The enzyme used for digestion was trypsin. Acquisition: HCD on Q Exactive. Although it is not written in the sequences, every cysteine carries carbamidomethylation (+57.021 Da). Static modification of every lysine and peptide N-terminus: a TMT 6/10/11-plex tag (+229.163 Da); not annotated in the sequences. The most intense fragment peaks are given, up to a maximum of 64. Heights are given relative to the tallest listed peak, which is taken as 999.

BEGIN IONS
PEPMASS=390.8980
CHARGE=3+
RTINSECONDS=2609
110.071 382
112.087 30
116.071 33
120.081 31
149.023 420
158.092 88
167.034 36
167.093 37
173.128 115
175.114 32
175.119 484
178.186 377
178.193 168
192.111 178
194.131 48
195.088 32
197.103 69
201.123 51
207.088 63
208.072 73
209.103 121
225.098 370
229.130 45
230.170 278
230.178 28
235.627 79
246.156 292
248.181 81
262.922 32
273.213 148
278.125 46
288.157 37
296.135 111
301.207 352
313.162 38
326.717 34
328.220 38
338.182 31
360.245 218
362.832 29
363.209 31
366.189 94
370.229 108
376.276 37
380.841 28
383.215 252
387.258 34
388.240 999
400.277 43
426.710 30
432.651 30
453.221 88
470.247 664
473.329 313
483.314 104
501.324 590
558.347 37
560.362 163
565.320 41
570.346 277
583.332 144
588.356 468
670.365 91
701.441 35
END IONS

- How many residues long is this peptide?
  The peptide is 9 residues long.

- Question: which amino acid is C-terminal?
  Arginine, symbol R.

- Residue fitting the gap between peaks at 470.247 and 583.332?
  The difference is 113.085, which corresponds to leucine or isoleucine (L/I), residue mass 113.084.

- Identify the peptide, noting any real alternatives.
  ASLSLSHAR
Probability correct: 0.99

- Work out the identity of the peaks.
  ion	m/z
immonium H	110.071
immonium R-NH3	112.087
y1-NH3	158.092
internal SL-CO	173.128
y1	175.119
y3++	192.111
internal SH-CO	197.103
internal SL	201.123
internal SH-H2O	207.088
internal HA	209.103
internal SH	225.098
y2-NH3	229.130
whole tag	230.170
y4++	235.627
y2	246.156
a1	273.213
internal SHA-H2O	278.125
internal SLS	288.157
internal SHA	296.135
b1	301.207
internal LSH	338.182
a2	360.245
y3-NH3	366.189
b2-H2O	370.229
y3	383.215
b2	388.240
y4-NH3	453.221
y4	470.247
a3	473.329
b3-H2O	483.314
b3	501.324
a4	560.362
y5-H2O	565.320
b4-H2O	570.346
y5	583.332
b4	588.356
y6	670.365
b5	701.441